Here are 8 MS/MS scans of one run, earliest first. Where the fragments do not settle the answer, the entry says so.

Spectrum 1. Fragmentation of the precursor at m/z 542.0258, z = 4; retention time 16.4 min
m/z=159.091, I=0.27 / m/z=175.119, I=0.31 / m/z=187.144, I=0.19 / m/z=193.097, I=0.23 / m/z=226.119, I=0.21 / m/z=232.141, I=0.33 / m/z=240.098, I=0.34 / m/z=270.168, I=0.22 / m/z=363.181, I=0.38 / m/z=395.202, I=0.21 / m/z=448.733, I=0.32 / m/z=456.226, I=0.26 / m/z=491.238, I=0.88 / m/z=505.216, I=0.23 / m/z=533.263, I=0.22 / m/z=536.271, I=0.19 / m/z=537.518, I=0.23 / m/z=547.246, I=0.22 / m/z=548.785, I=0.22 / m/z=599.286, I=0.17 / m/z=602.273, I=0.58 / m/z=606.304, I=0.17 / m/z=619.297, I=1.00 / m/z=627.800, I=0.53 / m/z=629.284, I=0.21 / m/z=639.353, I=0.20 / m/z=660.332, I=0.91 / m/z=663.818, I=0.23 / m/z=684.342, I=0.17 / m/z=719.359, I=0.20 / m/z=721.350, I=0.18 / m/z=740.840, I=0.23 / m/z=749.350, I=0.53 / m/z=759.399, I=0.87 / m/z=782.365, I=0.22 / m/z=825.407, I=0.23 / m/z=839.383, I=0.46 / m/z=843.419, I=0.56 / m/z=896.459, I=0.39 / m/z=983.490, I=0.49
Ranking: {"KKPQGQGNDDISHVLREDQ picked at isotope +1": "98%"}
Calculated monoisotopic mass: 2163.0669 Da; Intensity explained: 36%; Bond coverage: 10 of 18
Peaks accounted for: 270.17 = b5^2; 448.73 = y7^2; 537.52 = parent-17^4; 547.25 = y4; 548.79 = y9^2; 606.30 = y10^2; 660.33 = y5; 663.82 = y11^2; 740.84 = y13-17^2; 749.35 = y13^2; 759.40 = y6; 896.46 = y7; 983.49 = y8

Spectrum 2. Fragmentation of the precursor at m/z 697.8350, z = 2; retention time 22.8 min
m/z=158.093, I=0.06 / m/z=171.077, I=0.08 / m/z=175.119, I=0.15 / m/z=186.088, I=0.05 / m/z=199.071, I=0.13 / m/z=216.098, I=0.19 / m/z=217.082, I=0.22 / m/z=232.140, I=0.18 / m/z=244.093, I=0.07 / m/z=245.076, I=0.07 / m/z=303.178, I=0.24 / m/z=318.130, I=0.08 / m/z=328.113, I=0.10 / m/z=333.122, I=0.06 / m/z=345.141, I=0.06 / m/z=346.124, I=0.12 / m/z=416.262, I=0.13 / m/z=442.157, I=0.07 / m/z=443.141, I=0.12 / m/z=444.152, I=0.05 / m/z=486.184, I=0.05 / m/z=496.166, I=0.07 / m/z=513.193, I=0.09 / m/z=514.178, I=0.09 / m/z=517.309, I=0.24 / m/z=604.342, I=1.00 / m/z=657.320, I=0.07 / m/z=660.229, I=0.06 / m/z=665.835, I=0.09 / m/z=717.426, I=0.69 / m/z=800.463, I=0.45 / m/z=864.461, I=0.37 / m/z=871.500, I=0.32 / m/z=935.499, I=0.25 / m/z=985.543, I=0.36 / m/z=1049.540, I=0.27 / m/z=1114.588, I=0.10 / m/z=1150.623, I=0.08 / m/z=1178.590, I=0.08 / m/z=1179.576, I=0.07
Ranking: {"TN[Deamidated]ENAM[Oxidation]ISTLAGR": "95%"}
Calculated monoisotopic mass: 1393.6507 Da; Intensity explained: 93%; Bond coverage: 11 of 12
Peaks accounted for: 158.09 = y1-17; 175.12 = y1; 186.09 = NA internal; 199.07 = b2-18; 216.10 = EN-28 internal; 217.08 = b2; 232.14 = y2; 244.09 = EN internal; 245.08 = N[Deamidated]E internal; 303.18 = y3; 318.13 = a3; 328.11 = b3-18; 333.12 = NAM[Oxidation] internal; 346.12 = b3; 416.26 = y4; 442.16 = b4-18; 443.14 = b4-17; 513.19 = b5-18; 514.18 = b5-17; 517.31 = y5; 604.34 = y6; 660.23 = b6-18; 665.84 = parent-64^2; 717.43 = y7; 800.46 = y8-64; 864.46 = y8; 871.50 = y9-64; 935.50 = y9; 985.54 = y10-64; 1049.54 = y10; 1114.59 = y11-64; 1178.59 = y11

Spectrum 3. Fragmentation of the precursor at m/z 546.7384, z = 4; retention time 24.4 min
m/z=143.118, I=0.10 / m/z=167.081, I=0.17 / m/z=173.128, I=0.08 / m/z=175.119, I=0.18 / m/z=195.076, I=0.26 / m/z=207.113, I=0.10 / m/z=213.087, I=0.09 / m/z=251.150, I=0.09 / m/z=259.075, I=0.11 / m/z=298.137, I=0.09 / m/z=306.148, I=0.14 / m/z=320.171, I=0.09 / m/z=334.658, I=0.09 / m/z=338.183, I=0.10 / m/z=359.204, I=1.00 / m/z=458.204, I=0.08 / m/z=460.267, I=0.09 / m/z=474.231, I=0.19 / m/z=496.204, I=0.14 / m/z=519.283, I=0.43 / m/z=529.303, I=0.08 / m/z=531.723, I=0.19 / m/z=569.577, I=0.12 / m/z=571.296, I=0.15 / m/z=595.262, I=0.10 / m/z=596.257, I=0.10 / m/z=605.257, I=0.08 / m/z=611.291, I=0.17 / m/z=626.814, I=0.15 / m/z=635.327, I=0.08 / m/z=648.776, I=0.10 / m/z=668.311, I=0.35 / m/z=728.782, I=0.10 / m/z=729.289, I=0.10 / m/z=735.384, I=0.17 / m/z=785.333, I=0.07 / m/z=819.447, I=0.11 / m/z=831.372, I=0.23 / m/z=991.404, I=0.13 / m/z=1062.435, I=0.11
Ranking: {"QM[Oxidation]SLHLC[Carbamidomethyl]SFAC[Carbamidomethyl]YGHDPSR picked at isotope +2": "98%"}
Calculated monoisotopic mass: 2180.9190 Da; Intensity explained: 67%; Bond coverage: 13 of 17; Protein match: Oil body-associated protein 2A (OBAP2A, Q941A4)
Peaks accounted for: 175.12 = y1; 213.09 = DP internal; 251.15 = LH internal; 259.08 = b2-17; 298.14 = b5-18^2; 306.15 = y5^2; 320.17 = SLH-18 internal; 334.66 = y6^2; 338.18 = SLH internal; 359.20 = y3; 458.20 = b4-18; 474.23 = y4; 496.20 = y8^2; 531.72 = y9^2; 569.58 = y14^3; 595.26 = b5-18; 605.26 = y10^2; 611.29 = y5; 648.78 = y11^2; 668.31 = y6; 728.78 = y12^2; 729.29 = y12^2+i; 785.33 = y13^2; 831.37 = y7; 991.40 = y8; 1062.44 = y9

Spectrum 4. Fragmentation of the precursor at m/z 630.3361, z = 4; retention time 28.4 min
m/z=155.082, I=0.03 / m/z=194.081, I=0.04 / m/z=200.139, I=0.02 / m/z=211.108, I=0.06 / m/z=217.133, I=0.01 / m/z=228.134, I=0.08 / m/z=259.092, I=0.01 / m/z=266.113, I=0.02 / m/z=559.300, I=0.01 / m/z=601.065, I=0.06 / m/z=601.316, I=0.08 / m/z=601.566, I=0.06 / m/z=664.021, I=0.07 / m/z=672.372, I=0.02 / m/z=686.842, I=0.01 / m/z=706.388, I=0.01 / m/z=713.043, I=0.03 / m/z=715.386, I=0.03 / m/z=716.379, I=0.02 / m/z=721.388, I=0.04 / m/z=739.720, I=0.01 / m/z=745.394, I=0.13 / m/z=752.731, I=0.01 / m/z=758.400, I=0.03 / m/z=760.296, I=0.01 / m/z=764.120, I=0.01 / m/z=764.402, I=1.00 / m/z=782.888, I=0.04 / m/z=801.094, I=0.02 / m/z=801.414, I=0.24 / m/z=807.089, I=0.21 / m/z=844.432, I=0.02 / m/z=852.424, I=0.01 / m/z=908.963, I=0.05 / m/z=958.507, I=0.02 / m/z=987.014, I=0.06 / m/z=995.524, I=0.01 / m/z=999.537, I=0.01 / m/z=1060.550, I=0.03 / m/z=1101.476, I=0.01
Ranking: {"VQGPFGVIRPPLRGQRPQEEEE": "90%"}
Calculated monoisotopic mass: 2517.3088 Da; Intensity explained: 72%; Bond coverage: 8 of 21
Peaks accounted for: 155.08 = GP internal; 200.14 = a2; 211.11 = b2-17; 228.13 = b2; 259.09 = y2-18; 559.30 = y19^4; 664.02 = y17^3; 713.04 = y18^3; 745.39 = y19^3; 760.30 = y6; 764.40 = y20^3; 782.89 = y13^2; 807.09 = y21^3; 852.42 = y14-17^2; 908.96 = y15-17^2; 958.51 = y16-17^2; 987.01 = y17-17^2; 995.52 = y17^2; 1060.55 = y18-17^2; 1101.48 = y9

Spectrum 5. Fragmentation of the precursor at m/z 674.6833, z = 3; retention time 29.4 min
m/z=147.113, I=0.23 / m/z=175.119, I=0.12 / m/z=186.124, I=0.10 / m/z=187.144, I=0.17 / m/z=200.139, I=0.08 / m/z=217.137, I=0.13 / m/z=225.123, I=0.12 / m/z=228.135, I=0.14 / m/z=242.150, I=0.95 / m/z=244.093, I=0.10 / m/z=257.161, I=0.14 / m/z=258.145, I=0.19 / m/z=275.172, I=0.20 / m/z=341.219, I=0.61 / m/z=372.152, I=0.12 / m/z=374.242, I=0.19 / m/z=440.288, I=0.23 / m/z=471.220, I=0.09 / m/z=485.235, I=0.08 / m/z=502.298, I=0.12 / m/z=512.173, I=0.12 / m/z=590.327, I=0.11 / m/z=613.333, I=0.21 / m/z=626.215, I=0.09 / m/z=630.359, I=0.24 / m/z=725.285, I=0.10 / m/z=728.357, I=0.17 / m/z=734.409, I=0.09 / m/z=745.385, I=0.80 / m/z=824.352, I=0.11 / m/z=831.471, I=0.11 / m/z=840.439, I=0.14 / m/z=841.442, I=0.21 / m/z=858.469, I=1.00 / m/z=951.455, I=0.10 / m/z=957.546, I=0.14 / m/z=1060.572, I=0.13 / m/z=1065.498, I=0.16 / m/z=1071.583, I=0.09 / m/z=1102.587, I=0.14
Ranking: {"IQVVNDN[Ammonia-loss]GQNVLDQQVQK": "30%", "IQVVN[Ammonia-loss]DNGQNVLDQQVQK": "30%", "IQVVNDNGQ[Ammonia-loss]NVLDQQVQK": "10%"}
Peaks accounted for (top candidate): 147.11 = y1; 200.14 = QV-28 internal; 225.12 = b2-17; 228.14 = QV internal; 242.15 = b2; 244.09 = DQ internal; 257.16 = y2-18; 258.15 = y2-17; 275.17 = y2; 341.22 = b3; 372.15 = DQQ internal; 374.24 = y3; 440.29 = b4; 471.22 = DQQV internal; 485.24 = LDQQ internal; 502.30 = y4; 613.33 = y5-17; 630.36 = y5; 728.36 = y6-17; 745.39 = y6; 841.44 = y7-17; 858.47 = y7; 951.46 = b9; 957.55 = y8; 1065.50 = b10; 1071.58 = y9

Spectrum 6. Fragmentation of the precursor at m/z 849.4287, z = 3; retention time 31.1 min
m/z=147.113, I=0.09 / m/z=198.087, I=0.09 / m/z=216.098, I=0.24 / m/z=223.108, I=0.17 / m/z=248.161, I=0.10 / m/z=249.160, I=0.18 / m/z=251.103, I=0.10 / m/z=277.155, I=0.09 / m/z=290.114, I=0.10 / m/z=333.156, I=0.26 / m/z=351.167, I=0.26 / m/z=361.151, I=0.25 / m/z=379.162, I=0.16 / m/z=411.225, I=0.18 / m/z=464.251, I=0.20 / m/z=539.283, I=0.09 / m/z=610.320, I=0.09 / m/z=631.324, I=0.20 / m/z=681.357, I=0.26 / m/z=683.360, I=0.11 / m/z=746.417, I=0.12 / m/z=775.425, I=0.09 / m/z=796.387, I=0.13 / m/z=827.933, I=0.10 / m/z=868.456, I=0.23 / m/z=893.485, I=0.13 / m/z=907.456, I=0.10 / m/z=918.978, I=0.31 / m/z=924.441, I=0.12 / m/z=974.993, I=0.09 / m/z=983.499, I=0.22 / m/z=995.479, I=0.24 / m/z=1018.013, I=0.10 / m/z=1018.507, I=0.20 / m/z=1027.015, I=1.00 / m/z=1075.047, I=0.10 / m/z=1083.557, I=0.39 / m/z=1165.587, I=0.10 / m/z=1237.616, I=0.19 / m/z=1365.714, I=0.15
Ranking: {"AGSYLSETGEAIKNKAQDAAQYTK picked at isotope +2": "99%"}
Calculated monoisotopic mass: 2543.2504 Da; Intensity explained: 82%; Bond coverage: 18 of 23
Peaks accounted for: 147.11 = y1; 198.09 = b3-18; 216.10 = b3; 223.11 = SY-28 internal; 248.16 = y2; 249.16 = YL-28 internal; 251.10 = SY internal; 277.16 = YL internal; 351.17 = a4; 361.15 = b4-18; 379.16 = b4; 411.23 = y3; 539.28 = y4; 610.32 = y5; 681.36 = y6; 683.36 = y12^2; 775.43 = y14^2; 796.39 = y7; 868.46 = y16^2; 918.98 = y17^2; 924.44 = y8; 974.99 = y18-17^2; 983.50 = y18^2; 995.48 = y9; 1018.01 = y19-18^2; 1018.51 = y19-17^2; 1027.02 = y19^2; 1075.05 = y20-17^2; 1083.56 = y20^2; 1237.62 = y11; 1365.71 = y12

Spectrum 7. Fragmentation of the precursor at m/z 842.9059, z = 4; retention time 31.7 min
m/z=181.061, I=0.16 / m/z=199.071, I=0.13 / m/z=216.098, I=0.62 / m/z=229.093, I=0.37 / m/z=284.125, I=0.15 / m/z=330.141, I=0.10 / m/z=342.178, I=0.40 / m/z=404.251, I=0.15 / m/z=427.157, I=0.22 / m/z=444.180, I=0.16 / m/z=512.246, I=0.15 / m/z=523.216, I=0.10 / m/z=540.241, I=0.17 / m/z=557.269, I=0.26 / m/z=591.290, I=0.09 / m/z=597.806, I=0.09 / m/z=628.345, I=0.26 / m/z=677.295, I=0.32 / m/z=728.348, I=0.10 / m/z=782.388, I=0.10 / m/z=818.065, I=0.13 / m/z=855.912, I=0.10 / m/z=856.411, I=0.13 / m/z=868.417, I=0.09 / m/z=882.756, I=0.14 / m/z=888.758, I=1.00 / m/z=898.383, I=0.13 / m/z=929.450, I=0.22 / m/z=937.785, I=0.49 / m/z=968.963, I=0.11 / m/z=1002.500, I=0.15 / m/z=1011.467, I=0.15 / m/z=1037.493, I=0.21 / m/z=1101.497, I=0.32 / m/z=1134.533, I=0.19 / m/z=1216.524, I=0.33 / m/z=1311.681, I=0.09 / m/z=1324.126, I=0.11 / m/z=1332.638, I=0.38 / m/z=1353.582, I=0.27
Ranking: {"SQNNLFPDAIGHHVQGVTVHDGDWDSHGSIK picked at isotope +1": "99%"}
Calculated monoisotopic mass: 3366.5766 Da; Intensity explained: 82%; Bond coverage: 16 of 30
Peaks accounted for: 199.07 = b2-17; 216.10 = b2; 229.09 = NN internal; 284.13 = PDA internal; 330.14 = b3; 342.18 = NNL internal; 404.25 = y4; 427.16 = b4-17; 444.18 = b4; 540.24 = b5-17; 557.27 = b5; 591.29 = PDAIGH internal; 628.35 = y6; 677.30 = y12^2; 818.07 = y23^3; 856.41 = y24^3; 888.76 = y25^3; 929.45 = y8; 937.79 = y26^3; 968.96 = y18^2; 1037.49 = y19^2; 1101.50 = y10; 1134.53 = y21^2; 1216.52 = y11; 1324.13 = y25-17^2; 1332.64 = y25^2; 1353.58 = y12

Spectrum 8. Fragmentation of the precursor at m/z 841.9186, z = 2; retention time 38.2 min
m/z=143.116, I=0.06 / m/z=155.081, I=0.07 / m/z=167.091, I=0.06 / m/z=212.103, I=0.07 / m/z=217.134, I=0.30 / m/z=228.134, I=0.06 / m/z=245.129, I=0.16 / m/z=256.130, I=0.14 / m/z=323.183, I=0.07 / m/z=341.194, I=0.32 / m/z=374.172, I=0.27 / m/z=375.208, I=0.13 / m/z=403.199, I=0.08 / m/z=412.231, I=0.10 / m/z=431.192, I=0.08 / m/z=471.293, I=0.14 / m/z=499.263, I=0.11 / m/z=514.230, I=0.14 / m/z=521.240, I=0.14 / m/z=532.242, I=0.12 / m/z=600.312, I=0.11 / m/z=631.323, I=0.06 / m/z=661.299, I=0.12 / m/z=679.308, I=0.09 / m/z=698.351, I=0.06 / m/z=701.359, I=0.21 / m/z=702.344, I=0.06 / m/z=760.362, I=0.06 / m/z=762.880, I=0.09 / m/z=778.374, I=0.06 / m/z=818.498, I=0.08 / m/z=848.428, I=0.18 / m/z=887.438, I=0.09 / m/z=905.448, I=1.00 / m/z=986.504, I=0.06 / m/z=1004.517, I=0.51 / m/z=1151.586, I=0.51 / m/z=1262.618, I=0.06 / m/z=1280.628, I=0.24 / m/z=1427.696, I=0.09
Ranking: {"TGPFEFVGFTTSAH[Carbamidomethyl]K": "75%"}
Peaks accounted for: 155.08 = GP internal; 217.13 = PF-28 internal; 228.13 = a3; 245.13 = PF internal; 256.13 = b3; 323.18 = y2-18; 341.19 = y2; 374.17 = PFE internal; 403.20 = b4; 412.23 = y3; 431.19 = GPFE internal; 499.26 = y4; 514.23 = b5-18; 521.24 = PFEF internal; 532.24 = b5; 600.31 = y5; 661.30 = b6-18; 679.31 = b6; 701.36 = y6; 760.36 = b7-18; 762.88 = y13^2; 778.37 = b7; 848.43 = y7; 887.44 = y8-18; 905.45 = y8; 986.50 = y9-18; 1004.52 = y9; 1151.59 = y10; 1262.62 = y11-18; 1280.63 = y11; 1427.70 = y12

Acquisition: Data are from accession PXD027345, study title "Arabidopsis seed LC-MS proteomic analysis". The sample originates from Arabidopsis thaliana. The study follows total protein levels in Arabidopsis seeds at five physiological stages of germination: dry seed and 6, 26, 48 and 72 hours after imbibition, each in three biological replicates. The proteome was compared with total and polysome-associated mRNA from the same extracts to test whether changes in polysome association precede changes in protein abundance. The sample: strain: Columbia-0; material: germinating seeds; genotype: wild type; extract: total protein, chloroform/methanol precipitation, tryptic digest. The proteins were cleaved with trypsin. Peptides were fragmented with HCD and the spectra were recorded on Q Exactive HF.